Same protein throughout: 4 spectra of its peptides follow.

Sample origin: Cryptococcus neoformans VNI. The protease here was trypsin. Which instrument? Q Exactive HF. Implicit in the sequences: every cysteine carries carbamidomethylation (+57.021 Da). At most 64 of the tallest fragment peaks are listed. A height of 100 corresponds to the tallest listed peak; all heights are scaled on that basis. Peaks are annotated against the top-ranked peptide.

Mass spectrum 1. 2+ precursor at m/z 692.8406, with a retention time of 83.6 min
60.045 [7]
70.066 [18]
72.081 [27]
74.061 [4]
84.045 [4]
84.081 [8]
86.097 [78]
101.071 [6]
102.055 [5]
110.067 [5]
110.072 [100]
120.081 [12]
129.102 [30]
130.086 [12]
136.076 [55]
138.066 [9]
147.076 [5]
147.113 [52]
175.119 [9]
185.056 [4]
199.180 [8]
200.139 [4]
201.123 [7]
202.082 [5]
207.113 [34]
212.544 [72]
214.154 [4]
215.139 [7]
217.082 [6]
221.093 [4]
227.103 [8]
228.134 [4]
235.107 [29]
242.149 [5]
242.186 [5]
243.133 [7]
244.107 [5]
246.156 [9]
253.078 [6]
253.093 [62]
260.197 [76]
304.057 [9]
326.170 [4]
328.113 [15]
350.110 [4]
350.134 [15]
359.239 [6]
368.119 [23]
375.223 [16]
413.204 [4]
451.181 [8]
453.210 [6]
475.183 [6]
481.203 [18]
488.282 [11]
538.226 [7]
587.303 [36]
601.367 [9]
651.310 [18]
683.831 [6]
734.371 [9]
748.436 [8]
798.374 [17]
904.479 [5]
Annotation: 74.061 immonium T, 84.045 immonium E-H2O, 86.097 immonium L/I, 102.055 immonium E, 120.081 immonium F, 136.076 immonium Y, 175.119 y1, 207.113 a2, 235.107 b2, 246.156 y2, 350.134 b3, 359.239 y3, 451.181 b4, 488.282 y4, 601.367 y5, 683.831 parent-H2O 2+, 748.436 y6
Call: YADTGEFIEIAR [99%]

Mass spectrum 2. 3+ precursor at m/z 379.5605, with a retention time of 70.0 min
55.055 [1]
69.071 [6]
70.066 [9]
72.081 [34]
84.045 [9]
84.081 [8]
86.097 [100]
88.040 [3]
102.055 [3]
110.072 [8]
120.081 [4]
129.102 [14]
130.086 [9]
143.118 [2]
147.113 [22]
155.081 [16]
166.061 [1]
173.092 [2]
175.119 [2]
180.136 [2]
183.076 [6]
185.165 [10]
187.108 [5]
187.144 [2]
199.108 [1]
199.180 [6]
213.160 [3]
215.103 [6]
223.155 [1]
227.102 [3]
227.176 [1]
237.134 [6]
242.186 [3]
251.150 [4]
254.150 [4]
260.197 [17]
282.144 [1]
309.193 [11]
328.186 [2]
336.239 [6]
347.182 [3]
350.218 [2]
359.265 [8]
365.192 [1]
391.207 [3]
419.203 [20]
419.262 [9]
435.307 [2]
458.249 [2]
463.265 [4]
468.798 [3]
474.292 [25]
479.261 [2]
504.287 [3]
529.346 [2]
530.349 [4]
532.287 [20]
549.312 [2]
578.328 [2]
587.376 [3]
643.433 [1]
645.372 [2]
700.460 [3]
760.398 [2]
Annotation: 72.081 immonium V, 84.045 immonium E-H2O, 84.081 immonium K-NH3, 86.097 immonium L/I, 88.040 immonium D, 102.055 a1, 110.072 immonium H, 129.102 y1-H2O, 130.086 y1-NH3, 147.113 y1, 173.092 a2, 180.136 y3 2+, 183.076 b2-H2O, 185.165 int VI-CO, 187.108 int DV-CO, 199.180 int LI-CO, 213.160 int VI, 215.103 int DV, 223.155 int HL-CO, 227.176 int LI, 237.134 int VH, 242.186 y2-H2O, 251.150 int HL, 260.197 y2, 282.144 b3-H2O, 328.186 int IDV, 350.218 int VHL, 359.265 y3, 419.203 b4-H2O, 419.262 y7 2+, 468.798 y8 2+, 474.292 y4, 479.261 int HLID, 532.287 b5-H2O, 587.376 y5, 645.372 b6-H2O, 700.460 y6, 760.398 b7-H2O
Call: EAVHLIDVIK [99%]

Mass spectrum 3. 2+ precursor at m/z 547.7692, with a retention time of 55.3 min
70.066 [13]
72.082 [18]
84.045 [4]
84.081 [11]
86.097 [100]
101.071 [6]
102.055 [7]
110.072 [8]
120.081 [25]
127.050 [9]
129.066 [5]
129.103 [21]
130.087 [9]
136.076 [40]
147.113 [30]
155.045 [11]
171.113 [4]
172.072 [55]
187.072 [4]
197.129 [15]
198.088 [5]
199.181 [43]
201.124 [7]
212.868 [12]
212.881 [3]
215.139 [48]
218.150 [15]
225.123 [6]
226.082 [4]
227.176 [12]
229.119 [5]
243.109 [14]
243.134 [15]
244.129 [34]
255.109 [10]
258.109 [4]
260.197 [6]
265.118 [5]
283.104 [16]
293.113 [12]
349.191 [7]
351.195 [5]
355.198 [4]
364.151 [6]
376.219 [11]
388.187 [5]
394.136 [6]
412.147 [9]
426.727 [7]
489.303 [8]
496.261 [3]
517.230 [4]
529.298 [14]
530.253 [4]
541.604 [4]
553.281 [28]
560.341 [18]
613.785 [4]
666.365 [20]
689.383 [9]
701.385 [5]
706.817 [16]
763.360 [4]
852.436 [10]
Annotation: 84.045 immonium E-H2O, 84.081 immonium K-NH3, 86.097 immonium L/I, 101.071 int AG-CO, 102.055 immonium E, 120.081 immonium F, 129.066 int AG, 129.103 y1-H2O, 130.087 y1-NH3, 147.113 y1, 155.045 b2-NH3, 171.113 int IG, 172.072 b2, 187.072 int GE, 201.124 y2-NH3, 215.139 int EI-CO, 218.150 y2, 225.123 int EI-H2O, 226.082 b3-NH3, 243.109 b3, 243.134 int EI, 258.109 int AGE, 283.104 b4-NH3, 349.191 y3, 412.147 b5-NH3, 496.261 y4, 553.281 y5, 666.365 y6, 852.436 y8
Call: GNAGEIGFMAK [99%]

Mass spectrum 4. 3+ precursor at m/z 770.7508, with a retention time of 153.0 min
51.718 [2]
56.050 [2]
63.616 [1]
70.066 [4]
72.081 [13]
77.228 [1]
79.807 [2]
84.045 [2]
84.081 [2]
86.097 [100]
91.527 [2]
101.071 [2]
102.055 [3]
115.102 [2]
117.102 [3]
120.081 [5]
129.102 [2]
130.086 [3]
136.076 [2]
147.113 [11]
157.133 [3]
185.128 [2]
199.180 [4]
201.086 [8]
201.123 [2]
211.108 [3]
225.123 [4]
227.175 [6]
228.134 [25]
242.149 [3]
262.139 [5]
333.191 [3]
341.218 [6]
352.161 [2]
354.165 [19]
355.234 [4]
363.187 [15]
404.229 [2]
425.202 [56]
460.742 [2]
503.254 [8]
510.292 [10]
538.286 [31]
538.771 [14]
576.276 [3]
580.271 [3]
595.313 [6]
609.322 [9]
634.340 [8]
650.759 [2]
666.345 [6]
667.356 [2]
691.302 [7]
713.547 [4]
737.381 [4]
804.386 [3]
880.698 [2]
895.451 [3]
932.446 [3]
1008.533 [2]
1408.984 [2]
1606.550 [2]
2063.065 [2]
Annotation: 70.066 immonium P, 72.081 immonium V, 84.081 immonium K-NH3, 86.097 immonium L/I, 120.081 immonium F, 129.102 y1-H2O, 130.086 y1-NH3, 147.113 y1, 157.133 int AI-CO, 185.128 int AI, 199.180 int LL-CO, 201.123 int LS, 227.175 int LL, 228.134 int IN, 242.149 int AIG, 262.139 y2, 341.218 int LIN, 352.161 b3, 355.234 int IGAL, 363.187 y3, 503.254 b10 2+, 538.771 b11 2+, 580.271 b5, 595.313 b12 2+, 634.340 y6, 895.451 y8, 1008.533 y9
Call: DVHDLSPAIGALLINFGTITDK [99%]

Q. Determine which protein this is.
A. Hydroxyethylthiazole kinase (CNAG_04230, J9VR92).

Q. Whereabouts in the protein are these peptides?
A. YADTGEFIEIAR (46-57), EAVHLIDVIK (255-264), DVHDLSPAIGALLINFGTITDK (301-322), GNAGEIGFMAK (370-380).

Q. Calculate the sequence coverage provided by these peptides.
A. 10% coverage, from 55 of 537 residues.